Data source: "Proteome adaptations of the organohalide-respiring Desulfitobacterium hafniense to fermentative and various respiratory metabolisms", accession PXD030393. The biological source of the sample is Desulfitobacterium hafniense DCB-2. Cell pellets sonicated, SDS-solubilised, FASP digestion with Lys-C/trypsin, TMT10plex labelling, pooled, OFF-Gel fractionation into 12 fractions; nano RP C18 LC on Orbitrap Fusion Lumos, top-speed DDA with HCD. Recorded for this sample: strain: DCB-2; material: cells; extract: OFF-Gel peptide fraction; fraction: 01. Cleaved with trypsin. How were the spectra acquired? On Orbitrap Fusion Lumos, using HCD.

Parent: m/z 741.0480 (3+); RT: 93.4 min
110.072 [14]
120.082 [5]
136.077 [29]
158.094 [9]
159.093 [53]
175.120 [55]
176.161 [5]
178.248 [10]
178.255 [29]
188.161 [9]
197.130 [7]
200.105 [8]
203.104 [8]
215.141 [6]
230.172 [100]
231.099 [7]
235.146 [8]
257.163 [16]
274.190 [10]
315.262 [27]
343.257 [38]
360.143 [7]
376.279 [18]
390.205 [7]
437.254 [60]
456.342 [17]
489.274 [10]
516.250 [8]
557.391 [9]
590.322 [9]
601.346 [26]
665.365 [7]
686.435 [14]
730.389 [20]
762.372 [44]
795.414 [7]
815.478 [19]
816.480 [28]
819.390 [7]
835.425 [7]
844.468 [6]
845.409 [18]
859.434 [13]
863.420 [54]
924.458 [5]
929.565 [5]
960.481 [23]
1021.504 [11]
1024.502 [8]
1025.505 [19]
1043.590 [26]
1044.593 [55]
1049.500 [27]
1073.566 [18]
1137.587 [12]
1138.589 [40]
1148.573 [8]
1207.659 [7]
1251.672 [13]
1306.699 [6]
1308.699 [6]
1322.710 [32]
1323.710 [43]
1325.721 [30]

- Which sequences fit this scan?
  (+229.16)-C(+57.02)VTGDTWVLTEEGAAQVR
Reliability: 99%
Lower-ranked matches: none in contention

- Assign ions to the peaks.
  158.094 y(1)-NH3; 159.093 immonium W; 175.120 y(1); 200.105 GAA internal; 230.172 intact tag; 257.163 y(2)-NH3; 274.190 y(2); 360.143 TEE internal; 390.205 b(1); 489.274 b(2); 590.322 b(3); 601.346 y(6); 730.389 y(7); 762.372 b(5); 835.425 a(6); 845.409 b(6)-H2O; 859.434 y(8); 863.420 b(6); 960.481 y(9); 1021.504 a(7); 1049.500 b(7); 1073.566 y(10); 1148.573 b(8)

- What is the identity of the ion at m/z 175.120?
  m/z 175.120 is labelled y(1), which refers to the last residue (R), charge 1+.

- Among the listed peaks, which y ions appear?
  y1, y2, y6, y7, y8, y9 and y10.